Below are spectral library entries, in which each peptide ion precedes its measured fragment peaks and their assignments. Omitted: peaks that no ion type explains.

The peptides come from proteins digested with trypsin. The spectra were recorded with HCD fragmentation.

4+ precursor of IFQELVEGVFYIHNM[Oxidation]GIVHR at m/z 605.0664
102.055 7 imm(E)
110.072 41 imm(H)
120.081 100 imm(F)
136.076 40 imm(Y)
143.118 21 internal GI-CO
171.113 8 internal GI
175.119 45 y1
201.123 16 internal VE-CO
229.118 6 internal VE
233.165 16 a2
251.149 5 internal IH
258.109 7 internal QE
261.159 6 b2
283.145 5 internal FY-CO
311.140 7 internal FY
312.177 7 y2
371.193 5 internal QEL
411.246 5 y3
490.247 5 y8++
518.262 14 b4
546.793 6 y9++
628.331 5 y10++
778.431 15 y7-CH4SO
779.895 5 y13++
842.428 6 y7
844.431 5 y14++
915.491 8 y8-CH4SO
979.487 8 y8
Match confidence: 99%